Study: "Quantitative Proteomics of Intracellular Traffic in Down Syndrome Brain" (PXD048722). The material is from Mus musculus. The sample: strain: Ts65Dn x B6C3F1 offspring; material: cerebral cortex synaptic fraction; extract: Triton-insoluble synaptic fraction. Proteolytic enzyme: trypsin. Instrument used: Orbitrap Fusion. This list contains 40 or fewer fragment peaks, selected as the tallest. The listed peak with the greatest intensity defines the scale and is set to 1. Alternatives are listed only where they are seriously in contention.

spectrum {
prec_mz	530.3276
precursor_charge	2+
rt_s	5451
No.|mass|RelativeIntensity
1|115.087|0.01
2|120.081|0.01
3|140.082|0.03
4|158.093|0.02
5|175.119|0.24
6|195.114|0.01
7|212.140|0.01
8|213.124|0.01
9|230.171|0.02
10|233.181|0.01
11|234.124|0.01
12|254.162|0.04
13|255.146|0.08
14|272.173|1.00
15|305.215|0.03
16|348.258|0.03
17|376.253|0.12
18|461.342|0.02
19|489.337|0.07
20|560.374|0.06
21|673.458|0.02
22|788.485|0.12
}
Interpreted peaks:
175.119  y1
272.173  y2
376.253  b1
489.337  b2
560.374  b3
673.458  b4
788.485  b5
158.093  y1-NH3
254.162  y2-H2O
255.146  y2-NH3
348.258  a1
461.342  a2
305.215  cleaved tag
Proposed peptides:
1) (+304.21)-AIALDPR (99%)
Modified residues: a TMTpro tag on the N-terminus
Molecular formula: C41[13C]7H83N11[15N]2O13
Error: -0.2 ppm
Bonds covered: 6 of 6
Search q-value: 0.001
Measured neutral mass: 1058.641 Da
Residues whose order the peaks leave open: none